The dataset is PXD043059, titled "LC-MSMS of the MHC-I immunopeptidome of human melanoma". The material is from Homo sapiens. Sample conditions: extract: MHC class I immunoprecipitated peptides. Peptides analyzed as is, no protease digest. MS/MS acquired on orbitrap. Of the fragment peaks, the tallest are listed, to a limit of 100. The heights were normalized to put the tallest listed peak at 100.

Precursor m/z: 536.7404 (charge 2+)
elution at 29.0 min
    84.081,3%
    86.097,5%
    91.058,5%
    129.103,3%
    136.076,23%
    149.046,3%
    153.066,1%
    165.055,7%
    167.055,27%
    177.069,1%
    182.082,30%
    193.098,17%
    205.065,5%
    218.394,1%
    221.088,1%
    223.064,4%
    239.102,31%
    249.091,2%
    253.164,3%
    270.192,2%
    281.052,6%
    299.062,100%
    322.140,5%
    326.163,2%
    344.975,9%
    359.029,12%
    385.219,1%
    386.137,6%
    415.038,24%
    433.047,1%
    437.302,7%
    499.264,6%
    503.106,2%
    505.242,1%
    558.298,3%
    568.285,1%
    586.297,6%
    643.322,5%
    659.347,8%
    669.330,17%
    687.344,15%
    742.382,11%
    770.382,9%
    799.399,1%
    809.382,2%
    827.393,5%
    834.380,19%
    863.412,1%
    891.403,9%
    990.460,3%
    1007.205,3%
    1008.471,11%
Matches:
1) LRDNSTM[+15.9949]GY | 0.99
Modified residues: oxidation on M7 | Theoretical neutral mass: 1071.4655 Da | Precursor error: +0.7 ppm | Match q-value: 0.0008 | Measured neutral mass: 1071.466 Da | Residues whose order the peaks leave open: L1-R2
Matched peaks:
y1: 182.082
y2: 239.102
y3: 386.137
b2: 270.192
b3: 385.219
b4: 499.264
b5: 586.297
b6: 687.344
b7: 834.380
b8: 891.403
y3-64: 322.140
b2-17: 253.164
b5-18: 568.285
b6-18: 669.330
b7-64: 770.382
a5: 558.298
a6: 659.347
a8: 863.412
imm L/I: 86.097
imm Y: 136.076